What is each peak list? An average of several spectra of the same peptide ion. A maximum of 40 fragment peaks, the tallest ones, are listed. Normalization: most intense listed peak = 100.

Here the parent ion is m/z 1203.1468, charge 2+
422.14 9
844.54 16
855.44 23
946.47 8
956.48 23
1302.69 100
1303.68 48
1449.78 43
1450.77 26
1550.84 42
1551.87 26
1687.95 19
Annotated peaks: y12+ = 1302.69, y13+ +F = 1449.78, y14+ +T = 1550.84, y15+ +H = 1687.95, y15++ = 844.54, b8+ = 855.44, b9+ +T = 956.48, y12+ isotope = 1303.68, y13+ isotope = 1450.77, y14+ isotope = 1551.87
Assignment: LSSGLIFHTFPFIEAGTLGEIR (confidence 60%)

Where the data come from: organism=Zea mays. Fragmentation method: HCD. Fragment m/z values are accurate only to about 0.5.